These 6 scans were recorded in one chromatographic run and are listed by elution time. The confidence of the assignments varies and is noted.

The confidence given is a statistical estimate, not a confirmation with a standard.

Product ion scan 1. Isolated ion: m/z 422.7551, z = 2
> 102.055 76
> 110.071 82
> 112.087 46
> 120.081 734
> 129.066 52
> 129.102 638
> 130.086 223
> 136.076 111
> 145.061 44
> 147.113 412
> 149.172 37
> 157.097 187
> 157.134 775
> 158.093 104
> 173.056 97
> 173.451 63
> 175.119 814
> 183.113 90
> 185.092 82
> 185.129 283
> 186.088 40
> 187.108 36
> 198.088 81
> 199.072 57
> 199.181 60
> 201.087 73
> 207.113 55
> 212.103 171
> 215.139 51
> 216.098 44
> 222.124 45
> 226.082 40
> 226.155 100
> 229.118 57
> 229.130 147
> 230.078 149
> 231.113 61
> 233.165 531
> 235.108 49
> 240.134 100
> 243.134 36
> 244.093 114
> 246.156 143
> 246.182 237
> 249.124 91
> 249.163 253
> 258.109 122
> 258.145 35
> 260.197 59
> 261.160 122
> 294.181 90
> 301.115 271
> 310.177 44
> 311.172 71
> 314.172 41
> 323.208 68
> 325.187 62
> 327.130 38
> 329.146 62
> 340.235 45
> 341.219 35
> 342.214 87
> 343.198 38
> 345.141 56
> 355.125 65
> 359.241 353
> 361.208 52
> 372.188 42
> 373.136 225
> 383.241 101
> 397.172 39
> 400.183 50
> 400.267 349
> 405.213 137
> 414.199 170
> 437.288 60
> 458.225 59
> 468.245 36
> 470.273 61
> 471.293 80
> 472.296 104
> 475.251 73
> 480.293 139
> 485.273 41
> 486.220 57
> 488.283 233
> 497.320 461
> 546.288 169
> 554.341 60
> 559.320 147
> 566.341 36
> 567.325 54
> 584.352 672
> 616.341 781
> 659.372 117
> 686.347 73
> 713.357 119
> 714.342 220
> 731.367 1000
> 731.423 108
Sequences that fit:
#1 LFSPPKR (prob. 90%)
Annotation:
  112.087 Imm-R-17
  120.081 Imm-F
  158.093 y1-17
  175.119 y1
  233.165 a2
  249.163 y4^2
  261.160 b2
  323.208 int PPK
  383.241 y3-17
  400.267 y3
  480.293 y4-17
  497.320 y4
  566.341 y5-18
  567.325 y5-17
  584.352 y5
  731.423 y6

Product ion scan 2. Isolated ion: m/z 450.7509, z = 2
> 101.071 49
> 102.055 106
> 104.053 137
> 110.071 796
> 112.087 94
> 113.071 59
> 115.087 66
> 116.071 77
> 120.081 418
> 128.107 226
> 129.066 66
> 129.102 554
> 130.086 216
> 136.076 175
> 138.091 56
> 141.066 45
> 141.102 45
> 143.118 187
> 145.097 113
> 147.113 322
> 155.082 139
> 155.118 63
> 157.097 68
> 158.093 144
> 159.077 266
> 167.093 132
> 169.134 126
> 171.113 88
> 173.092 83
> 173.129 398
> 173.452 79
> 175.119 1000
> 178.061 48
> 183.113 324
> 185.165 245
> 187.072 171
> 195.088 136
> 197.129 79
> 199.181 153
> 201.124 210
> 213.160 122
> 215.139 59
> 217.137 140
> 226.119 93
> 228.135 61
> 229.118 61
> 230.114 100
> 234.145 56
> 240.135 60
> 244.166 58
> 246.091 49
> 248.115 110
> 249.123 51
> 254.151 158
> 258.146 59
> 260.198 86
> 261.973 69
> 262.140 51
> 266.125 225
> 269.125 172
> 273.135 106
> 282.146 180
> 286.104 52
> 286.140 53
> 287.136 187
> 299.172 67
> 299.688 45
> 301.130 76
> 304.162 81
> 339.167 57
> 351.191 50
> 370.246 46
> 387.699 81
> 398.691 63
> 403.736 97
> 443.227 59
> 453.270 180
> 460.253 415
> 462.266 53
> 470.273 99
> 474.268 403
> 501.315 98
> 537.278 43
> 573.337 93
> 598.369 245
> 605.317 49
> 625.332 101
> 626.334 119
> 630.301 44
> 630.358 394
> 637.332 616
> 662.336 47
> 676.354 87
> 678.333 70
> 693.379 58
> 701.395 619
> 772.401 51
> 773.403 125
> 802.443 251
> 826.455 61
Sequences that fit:
#1 KFYSISR (prob. 70%)
#2 other (prob. 30%)
Annotation:
  112.087 Imm-R-17
  120.081 Imm-F
  136.076 Imm-Y
  158.093 y1-17
  175.119 y1
  304.162 y5-18^2
  462.266 y4
  625.332 y5
  772.401 y6
Likely co-fragmented peptide: VTAGIGVER (2+, m/z 451.26): b2 201.124, y4 460.253, y5 573.337, y6 630.358, y7 701.395, y8 802.443

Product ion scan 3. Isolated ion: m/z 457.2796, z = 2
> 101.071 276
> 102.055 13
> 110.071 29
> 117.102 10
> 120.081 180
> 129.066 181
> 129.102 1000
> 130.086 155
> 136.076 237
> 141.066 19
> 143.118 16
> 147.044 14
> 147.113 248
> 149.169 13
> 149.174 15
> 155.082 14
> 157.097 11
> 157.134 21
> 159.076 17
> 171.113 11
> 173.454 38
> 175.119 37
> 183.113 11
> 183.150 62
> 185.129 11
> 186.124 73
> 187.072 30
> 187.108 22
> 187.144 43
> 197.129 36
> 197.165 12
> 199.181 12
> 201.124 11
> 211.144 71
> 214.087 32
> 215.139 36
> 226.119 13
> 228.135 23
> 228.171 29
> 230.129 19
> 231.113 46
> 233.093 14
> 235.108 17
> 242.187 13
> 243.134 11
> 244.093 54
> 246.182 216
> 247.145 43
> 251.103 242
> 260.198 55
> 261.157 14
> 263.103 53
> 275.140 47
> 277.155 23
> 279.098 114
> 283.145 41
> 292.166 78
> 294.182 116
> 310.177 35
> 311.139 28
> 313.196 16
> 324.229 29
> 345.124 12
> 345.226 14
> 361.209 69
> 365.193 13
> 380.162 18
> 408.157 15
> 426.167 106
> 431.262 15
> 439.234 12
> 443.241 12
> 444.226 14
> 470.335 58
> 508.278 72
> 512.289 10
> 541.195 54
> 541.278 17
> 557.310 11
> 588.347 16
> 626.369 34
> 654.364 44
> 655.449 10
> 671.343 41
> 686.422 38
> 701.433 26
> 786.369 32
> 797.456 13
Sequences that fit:
#1 KMSPIPLK (prob. 45%)
#2 other (prob. 55%)
Annotation:
  129.102 y1-18
  130.086 y1-17
  147.113 y1
  242.187 y2-18
  260.198 y2
  444.226 b4
  470.335 y4
  557.310 b5
  626.369 a6
  654.364 b6
Likely co-fragmented peptide: GADYFDVK (2+, m/z 457.72): b2 129.066, b3 244.093, y2 246.182, y3 361.209, y4 508.278, y5 671.343, y6 786.369

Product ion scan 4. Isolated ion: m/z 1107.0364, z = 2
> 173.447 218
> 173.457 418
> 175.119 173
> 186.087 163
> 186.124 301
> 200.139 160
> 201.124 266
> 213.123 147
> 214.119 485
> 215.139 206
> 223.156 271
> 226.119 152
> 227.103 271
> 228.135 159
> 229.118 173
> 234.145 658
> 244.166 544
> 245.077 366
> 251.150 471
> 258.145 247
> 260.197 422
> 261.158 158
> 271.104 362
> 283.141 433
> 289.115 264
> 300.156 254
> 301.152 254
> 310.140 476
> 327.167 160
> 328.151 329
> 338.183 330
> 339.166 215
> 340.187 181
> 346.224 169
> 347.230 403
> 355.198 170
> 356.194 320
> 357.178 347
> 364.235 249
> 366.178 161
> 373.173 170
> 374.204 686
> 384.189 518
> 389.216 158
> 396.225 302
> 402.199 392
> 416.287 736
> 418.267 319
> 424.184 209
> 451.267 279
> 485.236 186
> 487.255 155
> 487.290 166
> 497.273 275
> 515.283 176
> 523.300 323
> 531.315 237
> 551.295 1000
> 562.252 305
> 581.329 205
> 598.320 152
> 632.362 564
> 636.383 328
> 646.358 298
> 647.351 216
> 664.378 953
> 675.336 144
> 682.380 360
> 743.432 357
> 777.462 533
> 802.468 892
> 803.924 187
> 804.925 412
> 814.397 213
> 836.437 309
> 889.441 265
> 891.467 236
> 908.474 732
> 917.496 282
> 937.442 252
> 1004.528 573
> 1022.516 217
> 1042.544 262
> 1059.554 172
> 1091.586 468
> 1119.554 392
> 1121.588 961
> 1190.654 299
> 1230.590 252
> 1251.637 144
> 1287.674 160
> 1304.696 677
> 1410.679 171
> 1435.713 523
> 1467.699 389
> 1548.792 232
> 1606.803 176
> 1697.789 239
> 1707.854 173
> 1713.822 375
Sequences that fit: unidentified

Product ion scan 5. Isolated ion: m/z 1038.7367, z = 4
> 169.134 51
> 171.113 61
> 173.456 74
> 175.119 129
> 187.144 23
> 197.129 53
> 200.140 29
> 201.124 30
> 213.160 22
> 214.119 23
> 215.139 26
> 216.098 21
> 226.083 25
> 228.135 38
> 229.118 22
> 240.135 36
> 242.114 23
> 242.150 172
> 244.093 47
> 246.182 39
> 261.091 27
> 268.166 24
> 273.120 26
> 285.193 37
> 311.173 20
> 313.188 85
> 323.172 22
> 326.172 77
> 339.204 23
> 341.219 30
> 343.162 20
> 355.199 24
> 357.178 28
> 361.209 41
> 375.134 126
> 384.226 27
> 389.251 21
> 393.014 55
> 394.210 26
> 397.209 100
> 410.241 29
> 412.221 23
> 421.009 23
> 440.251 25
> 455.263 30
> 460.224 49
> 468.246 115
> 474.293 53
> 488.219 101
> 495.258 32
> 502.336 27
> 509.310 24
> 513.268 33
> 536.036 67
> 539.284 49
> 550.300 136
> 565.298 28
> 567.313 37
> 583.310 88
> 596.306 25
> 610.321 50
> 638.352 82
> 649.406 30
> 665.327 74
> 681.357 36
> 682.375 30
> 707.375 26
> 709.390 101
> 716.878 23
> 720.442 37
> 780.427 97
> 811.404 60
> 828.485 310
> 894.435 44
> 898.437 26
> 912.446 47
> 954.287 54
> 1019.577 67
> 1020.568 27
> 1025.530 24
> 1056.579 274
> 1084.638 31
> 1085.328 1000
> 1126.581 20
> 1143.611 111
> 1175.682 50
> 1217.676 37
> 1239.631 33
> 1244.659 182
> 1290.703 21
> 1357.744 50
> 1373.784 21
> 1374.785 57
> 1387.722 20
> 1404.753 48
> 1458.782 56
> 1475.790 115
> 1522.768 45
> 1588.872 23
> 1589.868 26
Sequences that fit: unknown

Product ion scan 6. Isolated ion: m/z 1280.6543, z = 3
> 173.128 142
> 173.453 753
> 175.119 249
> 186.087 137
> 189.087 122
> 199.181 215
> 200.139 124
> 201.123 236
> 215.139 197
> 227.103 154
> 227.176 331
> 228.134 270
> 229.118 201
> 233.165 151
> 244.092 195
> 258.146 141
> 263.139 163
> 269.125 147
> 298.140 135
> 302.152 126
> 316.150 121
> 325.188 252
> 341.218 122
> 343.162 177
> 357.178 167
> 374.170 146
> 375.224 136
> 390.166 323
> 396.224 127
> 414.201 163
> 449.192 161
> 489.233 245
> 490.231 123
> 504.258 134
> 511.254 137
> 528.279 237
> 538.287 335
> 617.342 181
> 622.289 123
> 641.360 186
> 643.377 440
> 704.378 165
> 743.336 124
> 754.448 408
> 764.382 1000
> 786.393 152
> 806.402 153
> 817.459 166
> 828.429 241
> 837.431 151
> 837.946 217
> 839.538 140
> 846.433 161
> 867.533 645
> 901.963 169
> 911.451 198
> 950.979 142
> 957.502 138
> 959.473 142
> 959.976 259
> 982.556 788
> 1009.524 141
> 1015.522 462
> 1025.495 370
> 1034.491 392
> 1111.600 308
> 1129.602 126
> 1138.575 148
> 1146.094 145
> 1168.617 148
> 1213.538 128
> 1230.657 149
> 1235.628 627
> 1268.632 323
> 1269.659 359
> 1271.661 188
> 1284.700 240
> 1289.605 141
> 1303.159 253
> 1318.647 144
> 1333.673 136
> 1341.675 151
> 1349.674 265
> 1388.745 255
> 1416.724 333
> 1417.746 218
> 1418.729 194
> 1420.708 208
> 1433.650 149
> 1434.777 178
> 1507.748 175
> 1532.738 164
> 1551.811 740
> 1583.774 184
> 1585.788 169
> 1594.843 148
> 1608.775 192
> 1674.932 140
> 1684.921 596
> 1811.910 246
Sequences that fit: unassigned
A peptide near this m/z would explain some peaks: ERIELLIDEGTFKEEDVTLTSANPINFPEYVEK (3+, m/z 1280.31): y3 375.224, b4 528.279, y4 538.287, b5 641.360, b6 754.448, y6 764.382, b7 867.533, y7 911.451, b8 982.556, y8 1025.495, b9 1111.600, y9 1138.575, b10 1168.617, y10 1235.628, y11 1349.674, y12 1420.708, y13 1507.748

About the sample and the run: In terms of species, the sample is from Fusobacterium nucleatum subsp. nucleatum ATCC 23726. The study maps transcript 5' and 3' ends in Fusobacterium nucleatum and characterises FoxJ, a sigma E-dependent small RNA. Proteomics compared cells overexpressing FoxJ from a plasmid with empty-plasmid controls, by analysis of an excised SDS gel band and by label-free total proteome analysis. Recorded for this sample: strain: ATCC 23726; material: cells; genome: NZ_CP028109.1. Protein cleavage by trypsin. MS/MS on Orbitrap Fusion, fragmentation by HCD.